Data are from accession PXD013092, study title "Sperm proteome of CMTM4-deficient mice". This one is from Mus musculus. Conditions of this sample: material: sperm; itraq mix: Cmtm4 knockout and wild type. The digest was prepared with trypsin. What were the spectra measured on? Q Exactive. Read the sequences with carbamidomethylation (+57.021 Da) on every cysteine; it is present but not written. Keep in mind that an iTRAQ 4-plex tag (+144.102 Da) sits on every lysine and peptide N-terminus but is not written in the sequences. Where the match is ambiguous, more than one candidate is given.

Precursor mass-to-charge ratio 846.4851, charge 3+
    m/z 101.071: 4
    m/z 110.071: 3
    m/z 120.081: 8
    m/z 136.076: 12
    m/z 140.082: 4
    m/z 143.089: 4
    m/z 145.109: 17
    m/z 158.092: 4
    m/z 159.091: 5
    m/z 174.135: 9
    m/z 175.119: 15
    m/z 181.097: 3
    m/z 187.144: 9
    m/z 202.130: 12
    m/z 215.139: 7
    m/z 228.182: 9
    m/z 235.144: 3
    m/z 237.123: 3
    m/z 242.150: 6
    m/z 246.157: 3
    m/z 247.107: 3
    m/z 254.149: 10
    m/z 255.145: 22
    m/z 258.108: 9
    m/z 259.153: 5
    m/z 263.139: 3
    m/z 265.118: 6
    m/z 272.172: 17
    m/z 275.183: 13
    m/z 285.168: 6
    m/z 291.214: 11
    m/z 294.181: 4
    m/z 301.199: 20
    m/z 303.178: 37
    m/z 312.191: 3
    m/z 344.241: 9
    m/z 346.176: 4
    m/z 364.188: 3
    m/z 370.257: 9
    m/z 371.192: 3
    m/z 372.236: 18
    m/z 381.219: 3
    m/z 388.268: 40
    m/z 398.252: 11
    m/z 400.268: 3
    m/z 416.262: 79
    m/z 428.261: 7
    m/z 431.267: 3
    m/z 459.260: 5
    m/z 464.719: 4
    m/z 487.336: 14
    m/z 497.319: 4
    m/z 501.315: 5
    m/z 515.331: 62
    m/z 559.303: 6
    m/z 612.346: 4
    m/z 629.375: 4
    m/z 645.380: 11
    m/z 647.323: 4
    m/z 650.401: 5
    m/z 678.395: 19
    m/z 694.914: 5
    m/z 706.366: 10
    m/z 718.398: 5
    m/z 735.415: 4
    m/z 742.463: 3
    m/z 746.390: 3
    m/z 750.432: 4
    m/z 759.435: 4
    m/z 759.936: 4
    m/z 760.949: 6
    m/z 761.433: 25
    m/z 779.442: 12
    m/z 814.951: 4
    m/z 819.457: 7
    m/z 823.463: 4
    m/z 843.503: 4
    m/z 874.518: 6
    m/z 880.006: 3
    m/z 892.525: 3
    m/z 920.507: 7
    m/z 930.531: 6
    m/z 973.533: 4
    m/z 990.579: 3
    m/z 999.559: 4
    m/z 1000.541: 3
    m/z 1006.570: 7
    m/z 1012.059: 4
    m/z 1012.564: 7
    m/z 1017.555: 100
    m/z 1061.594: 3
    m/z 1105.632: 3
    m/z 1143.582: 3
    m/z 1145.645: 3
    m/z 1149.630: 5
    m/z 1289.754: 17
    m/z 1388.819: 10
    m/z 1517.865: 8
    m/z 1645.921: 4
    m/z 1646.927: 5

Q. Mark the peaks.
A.
- y1, 175.119
- y2, 272.172
- y4, 428.261
- y5, 559.303
- y6, 706.366
- y7, 819.457
- y8, 920.507
- y9, 1017.555
- y10, 1289.754
- y10(2+), 645.380
- y11, 1388.819
- y11(2+), 694.914
- y12, 1517.865
- y12(2+), 759.435
- y13, 1645.921
- y13(2+), 823.463
- y14(2+), 880.006
- y15(2+), 930.531
- y16(2+), 1012.059
- y17(2+), 1061.594
- b1, 202.130
- b2, 303.178
- b3, 416.262
- b4, 515.331
- b5, 678.395
- b6, 779.442
- b7, 892.525
- b9, 1149.630
- b11(2+), 760.949
- y1-NH3, 158.092
- y2-NH3, 255.145
- y12-H2O(2+), 750.432
- y13-NH3(2+), 814.951
- b2-H2O, 285.168
- b3-H2O, 398.252
- b4-H2O, 497.319
- b6-H2O, 761.433
- b7-H2O, 874.518
- a1, 174.135
- a2, 275.183
- a3, 388.268
- a4, 487.336
- a5, 650.401
- internal TL-CO, 187.144
- internal TL, 215.139
- internal VY-CO, 235.144
- internal YT-CO, 237.123
- internal LQ, 242.150
- internal YT-H2O, 247.107
- internal GVP, 254.149
- internal QE, 258.108
- internal VY, 263.139
- internal YT, 265.118
- internal PTL-H2O, 294.181
- internal PTL, 312.191
- internal VYT-H2O, 346.176
- internal VYT, 364.188
- internal KP, 370.257
- internal LQE, 371.192
- internal PTLF, 459.260
- internal EVK, 501.315
- internal QEVK, 629.375
- internal PTLFMG, 647.323
- Imm-Q, 101.071
- Imm-F, 120.081
- Imm-Y, 136.076
- cleaved tag, 145.109
- y12(2+) 13C, 759.936
- y16(2+) 13C, 1012.564
- y13 13C, 1646.927

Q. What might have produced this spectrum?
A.
1) GTLVYTLQEVKPTLFMGVPR, confident, 99%

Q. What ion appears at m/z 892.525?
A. That peak, m/z 892.525, is b7: the first 7 residues (GTLVYTL), charge 1+.

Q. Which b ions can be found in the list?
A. b1, b2, b3, b4, b5, b6, b7, b9 and b11.